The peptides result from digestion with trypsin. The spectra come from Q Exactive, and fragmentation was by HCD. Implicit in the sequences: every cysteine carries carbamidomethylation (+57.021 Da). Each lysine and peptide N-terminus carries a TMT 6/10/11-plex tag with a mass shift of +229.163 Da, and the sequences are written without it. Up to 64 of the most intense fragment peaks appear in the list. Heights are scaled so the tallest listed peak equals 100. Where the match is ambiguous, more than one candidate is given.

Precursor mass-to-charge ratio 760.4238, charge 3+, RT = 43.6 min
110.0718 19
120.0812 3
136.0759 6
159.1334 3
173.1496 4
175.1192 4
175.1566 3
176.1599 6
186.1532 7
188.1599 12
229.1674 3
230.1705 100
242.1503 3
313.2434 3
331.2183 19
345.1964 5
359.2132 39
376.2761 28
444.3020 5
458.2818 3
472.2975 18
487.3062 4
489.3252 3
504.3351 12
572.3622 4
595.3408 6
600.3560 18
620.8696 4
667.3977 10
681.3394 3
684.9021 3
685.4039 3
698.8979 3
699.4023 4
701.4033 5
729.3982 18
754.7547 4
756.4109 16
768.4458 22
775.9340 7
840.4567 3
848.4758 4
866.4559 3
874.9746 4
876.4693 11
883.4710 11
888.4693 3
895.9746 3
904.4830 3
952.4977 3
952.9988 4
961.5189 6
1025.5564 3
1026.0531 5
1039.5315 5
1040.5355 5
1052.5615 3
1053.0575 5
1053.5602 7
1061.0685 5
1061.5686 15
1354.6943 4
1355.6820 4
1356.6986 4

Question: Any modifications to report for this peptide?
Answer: No modifications to list.

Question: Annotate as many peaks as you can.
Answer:
y_1	376.28
y_2	504.34
y_3	667.40
y_4	768.45
y_5	883.47
y_6^2+	620.87
y_8^2+	775.93
y_9^2+	840.46
y_10^2+	904.48
b_1	359.21
b_2	472.30
b_3	600.36
b_4	729.40
b_5	876.47
b_6	1039.53
b_7^2+	698.90
b_8^2+	756.41
b_10^2+	888.47
b_11^2+	952.50
y_2-17	487.31
y_10-17^2+	895.97
a_1	331.22
a_2	444.30
a_3	572.36
a_4	701.40
a_5	848.48
precursor-17^3+	754.75
int. LQ	242.15
F immonium	120.08
Y immonium	136.08
whole tag	230.17
b_7^2+ 13C	699.40
b_11^2+ 13C	953.00
b_6 13C	1040.54

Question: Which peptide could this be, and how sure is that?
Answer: ELQEFYKDTYQK (confidence 99%)

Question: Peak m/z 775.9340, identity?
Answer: The signal at m/z 775.9340 is annotated y_8^2+: the last 8 residues (FYKDTYQK), charge 2+.

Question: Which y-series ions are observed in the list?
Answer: y1, y2, y3, y4, y5, y6, y8, y9 and y10.

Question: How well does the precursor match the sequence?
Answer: Taking 760.4224 as the calculated m/z, the error equals +1.8 ppm.